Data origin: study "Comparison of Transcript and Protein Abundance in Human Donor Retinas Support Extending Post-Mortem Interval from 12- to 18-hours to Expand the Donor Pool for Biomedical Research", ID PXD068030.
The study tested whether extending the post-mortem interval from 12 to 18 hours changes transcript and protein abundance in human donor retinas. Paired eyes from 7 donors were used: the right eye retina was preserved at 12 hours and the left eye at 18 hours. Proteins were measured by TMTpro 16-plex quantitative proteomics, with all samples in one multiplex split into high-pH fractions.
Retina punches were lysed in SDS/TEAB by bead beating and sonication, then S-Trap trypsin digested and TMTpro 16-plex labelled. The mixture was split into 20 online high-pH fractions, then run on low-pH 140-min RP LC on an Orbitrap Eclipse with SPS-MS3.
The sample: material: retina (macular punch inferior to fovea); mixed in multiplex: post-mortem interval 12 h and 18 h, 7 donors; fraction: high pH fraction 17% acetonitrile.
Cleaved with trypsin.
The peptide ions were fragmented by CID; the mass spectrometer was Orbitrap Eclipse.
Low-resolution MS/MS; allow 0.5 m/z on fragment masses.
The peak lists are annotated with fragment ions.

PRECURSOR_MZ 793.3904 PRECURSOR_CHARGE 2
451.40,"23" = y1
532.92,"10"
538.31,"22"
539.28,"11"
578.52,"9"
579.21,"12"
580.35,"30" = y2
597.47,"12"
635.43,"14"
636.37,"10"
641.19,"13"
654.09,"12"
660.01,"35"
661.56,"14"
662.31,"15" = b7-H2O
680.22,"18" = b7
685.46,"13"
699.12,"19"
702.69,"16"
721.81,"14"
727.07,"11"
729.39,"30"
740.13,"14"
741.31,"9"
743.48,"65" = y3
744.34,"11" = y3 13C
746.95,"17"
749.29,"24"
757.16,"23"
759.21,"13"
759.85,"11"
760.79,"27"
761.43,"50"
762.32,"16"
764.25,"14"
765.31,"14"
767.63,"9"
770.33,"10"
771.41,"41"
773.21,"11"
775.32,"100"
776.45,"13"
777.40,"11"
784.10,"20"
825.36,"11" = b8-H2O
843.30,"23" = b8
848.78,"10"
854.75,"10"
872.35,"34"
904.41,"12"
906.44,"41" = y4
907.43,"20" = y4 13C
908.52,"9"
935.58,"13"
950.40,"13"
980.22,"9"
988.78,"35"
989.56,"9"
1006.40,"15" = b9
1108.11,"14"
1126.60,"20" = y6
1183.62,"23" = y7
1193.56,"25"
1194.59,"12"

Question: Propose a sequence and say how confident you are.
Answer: TSDVGGYYYEK[TMTpro]
Match probability: 0.99